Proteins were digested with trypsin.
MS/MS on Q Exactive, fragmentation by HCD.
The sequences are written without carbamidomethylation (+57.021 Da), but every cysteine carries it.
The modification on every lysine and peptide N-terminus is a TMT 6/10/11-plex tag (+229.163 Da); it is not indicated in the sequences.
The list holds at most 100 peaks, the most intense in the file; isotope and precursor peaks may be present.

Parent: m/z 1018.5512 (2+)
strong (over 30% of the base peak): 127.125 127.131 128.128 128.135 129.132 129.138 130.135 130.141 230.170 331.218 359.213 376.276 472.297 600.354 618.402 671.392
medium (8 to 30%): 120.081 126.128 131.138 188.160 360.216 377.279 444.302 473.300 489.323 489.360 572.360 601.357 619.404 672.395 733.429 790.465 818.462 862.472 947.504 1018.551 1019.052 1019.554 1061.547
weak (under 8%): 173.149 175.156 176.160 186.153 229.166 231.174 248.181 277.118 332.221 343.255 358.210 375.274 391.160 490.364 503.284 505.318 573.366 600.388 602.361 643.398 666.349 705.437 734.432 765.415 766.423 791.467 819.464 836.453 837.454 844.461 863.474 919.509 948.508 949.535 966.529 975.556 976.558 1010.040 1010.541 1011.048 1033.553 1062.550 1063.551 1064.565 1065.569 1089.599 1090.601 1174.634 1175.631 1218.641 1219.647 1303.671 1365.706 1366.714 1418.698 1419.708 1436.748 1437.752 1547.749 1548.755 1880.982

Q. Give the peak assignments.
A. 376.276: y1 +K, 489.360: y2 +I, 618.402: y3 +E, 733.429: y4 +D, 862.472: y5 +E, 975.556: y6 +I, 1089.599: y7 +N, 1218.641: y8 +E, 1365.706: y9 +F, 1436.748: y10 +A, 359.213: b1 +E, 472.297: b2 +L, 600.354: b3 +Q, 671.392: b4 +A, 818.462: b5 +F, 947.504: b6 +E, 1061.547: b7 +N, 1174.634: b8 +I, 1303.671: b9 +E, 1418.698: b10 +D, 1547.749: b11 +E, 600.388: y3-H2O, 844.461: y5-H2O, 331.218: a1, 444.302: a2, 572.360: a3, 643.398: a4, 790.465: a5, 919.509: a6, 1033.553: a7, 1010.040: p-NH3^2, 1018.551: p^2, 277.118: int. FE, 391.160: int. FEN, 120.081: F immonium, 230.170: tag ion, 126.128: reporter, 127.125: reporter, 127.131: reporter, 128.128: reporter, 128.135: reporter, 129.132: reporter, 129.138: reporter, 130.135: reporter, 130.141: reporter, 131.138: reporter, 231.174: tag ion+i, 332.221: a1+i, 360.216: b1+i, 377.279: y1+i, 473.300: b2+i, 490.364: y2+i, 573.366: a3+i, 601.357: b3+i, 602.361: b3+2i, 619.404: y3+i, 672.395: b4+i, 734.432: y4+i, 791.467: a5+i, 819.464: b5+i, 863.474: y5+i, 948.508: b6+i, 976.558: y6+i, 1010.541: p-NH3^2+i, 1011.048: p-NH3^2+2i, 1019.052: p^2+i, 1019.554: p^2+2i, 1062.550: b7+i, 1063.551: b7+2i, 1090.601: y7+i, 1175.631: b8+i, 1219.647: y8+i, 1366.714: y9+i, 1419.708: b10+i, 1437.752: y10+i, 1548.755: b11+i

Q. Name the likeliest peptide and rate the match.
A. ELQAFENIEDEIK [99%]

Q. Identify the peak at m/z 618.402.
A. The identity of the m/z 618.402 peak is y3: the last 3 residues (EIK), charge 1+.